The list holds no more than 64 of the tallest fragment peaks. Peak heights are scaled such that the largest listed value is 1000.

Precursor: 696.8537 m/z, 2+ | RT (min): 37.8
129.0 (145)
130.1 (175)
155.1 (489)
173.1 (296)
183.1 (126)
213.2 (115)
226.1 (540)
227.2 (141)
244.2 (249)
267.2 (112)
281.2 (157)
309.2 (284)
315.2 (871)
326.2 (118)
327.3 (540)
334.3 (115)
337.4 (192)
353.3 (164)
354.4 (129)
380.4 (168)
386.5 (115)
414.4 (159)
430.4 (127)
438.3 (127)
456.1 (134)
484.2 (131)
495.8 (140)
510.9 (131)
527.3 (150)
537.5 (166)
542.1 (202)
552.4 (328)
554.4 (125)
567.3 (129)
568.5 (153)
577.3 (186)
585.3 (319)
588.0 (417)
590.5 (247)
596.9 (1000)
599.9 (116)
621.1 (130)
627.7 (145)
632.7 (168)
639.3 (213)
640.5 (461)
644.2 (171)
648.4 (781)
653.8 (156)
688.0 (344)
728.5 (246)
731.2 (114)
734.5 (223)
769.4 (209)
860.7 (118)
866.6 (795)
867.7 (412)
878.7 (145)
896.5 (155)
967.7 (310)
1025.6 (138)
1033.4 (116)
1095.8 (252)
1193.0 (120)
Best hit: EAPGATPEPEVPAK
How sure: 0.98
Molecular formula: C61H97N15O22
Precursor mass error: -0.3 ppm
Protein's organism: Deinococcus radiodurans
Measured neutral mass: 1391.693 Da
Order taken from the database: G4-A5, P9-E10, P12-K14
Fragment matches: 173.1 [a2] | 183.1 [b2-H2O] | 315.2 [y3] | 327.3 [a4] | 414.4 [y4] | 527.3 [b6] | 596.9 [y12++] | 632.7 [y13++] | 640.5 [y6] | 688.0 [precursor-H2O++] | 769.4 [y7] | 866.6 [y8] | 867.7 [y8 isotope] | 967.7 [y9] | 1095.8 [y11]

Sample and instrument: Proteins were cut into peptides with trypsin. Method used for fragmentation: HCD. Fragment tolerance: 0.5 m/z.